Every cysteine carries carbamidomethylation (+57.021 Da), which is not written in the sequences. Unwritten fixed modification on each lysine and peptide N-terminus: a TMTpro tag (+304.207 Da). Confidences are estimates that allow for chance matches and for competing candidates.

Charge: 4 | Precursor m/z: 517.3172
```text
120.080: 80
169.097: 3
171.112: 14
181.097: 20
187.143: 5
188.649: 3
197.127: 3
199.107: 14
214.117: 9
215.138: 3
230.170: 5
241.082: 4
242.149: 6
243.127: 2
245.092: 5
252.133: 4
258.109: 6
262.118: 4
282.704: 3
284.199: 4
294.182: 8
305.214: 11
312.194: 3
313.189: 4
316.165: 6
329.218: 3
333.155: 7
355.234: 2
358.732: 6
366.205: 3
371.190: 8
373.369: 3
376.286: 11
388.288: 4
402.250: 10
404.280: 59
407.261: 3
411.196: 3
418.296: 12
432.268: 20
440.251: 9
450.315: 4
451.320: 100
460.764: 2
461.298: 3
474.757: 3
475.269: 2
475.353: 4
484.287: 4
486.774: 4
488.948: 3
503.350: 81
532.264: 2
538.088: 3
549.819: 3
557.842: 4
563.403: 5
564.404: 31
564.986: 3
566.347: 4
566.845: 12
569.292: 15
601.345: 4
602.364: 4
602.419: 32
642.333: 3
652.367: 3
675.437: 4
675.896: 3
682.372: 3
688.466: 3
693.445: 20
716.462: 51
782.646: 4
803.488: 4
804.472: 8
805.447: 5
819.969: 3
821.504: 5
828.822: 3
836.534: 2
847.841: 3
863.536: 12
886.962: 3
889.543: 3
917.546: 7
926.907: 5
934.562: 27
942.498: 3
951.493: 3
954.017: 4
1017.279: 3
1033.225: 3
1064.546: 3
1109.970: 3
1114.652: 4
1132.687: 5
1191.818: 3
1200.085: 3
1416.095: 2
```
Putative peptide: VVVNFAPTIQEIK
Confidence: firm
Modifications: only the fixed ones
Elemental formula: C84[13C]14H162N18[15N]4O25
Theoretical neutral mass: 2065.2433 Da
Precursor mass error: -1.7 ppm
Matched intensity: 78%
Cleavages seen: 11 of 12
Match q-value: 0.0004
From protein: Neuronal growth regulator 1 (NEGR1, Q7Z3B1)
Protein's organism: Homo sapiens
Order taken from the database: P7-T8
Marked peaks: F immonium (120.080), internal AP (169.097), internal PT-CO (171.112), internal PT-H2O (181.097), internal TI-CO (187.143), internal TI-H2O (197.127), internal PT (199.107), internal VN (214.117), internal TI (215.138), internal IQ (242.149), internal QE (258.109), internal NF (262.118), y2 2+ (282.704), internal PTI-H2O (294.182), cleaved tag (305.214), internal PTI (312.194), internal FAP (316.165), internal NFA (333.155), internal IQE (371.190), a1 (376.286), y4-H2O 2+ (402.250), b1 (404.280), internal PTIQ (440.251), y1 (451.320), a2 (475.353), b2 (503.350), y7-H2O 2+ (557.842), y2 (564.404), y7 2+ (566.845), internal PTIQE (569.292), y8 2+ (602.364), b3 (602.419), y3-H2O (675.437), y9 2+ (675.896), internal PTIQEI (682.372), a4 (688.466), y3 (693.445), b4 (716.462), y4-H2O (803.488), y4-NH3 (804.472), y4 (821.504), b5 (863.536), b6-NH3 (917.546), b6 (934.562), b8-H2O (1114.652), b8 (1132.687)

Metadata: The sample was obtained from Homo sapiens. Conditions of this sample: run type: fraction series; material: spinal cord tissue; extract: high-pH reversed-phase peptide fraction; fraction: 23. Digestion: trypsin. The mass spectrometer used was Orbitrap Astral, with HCD as the fragmentation method.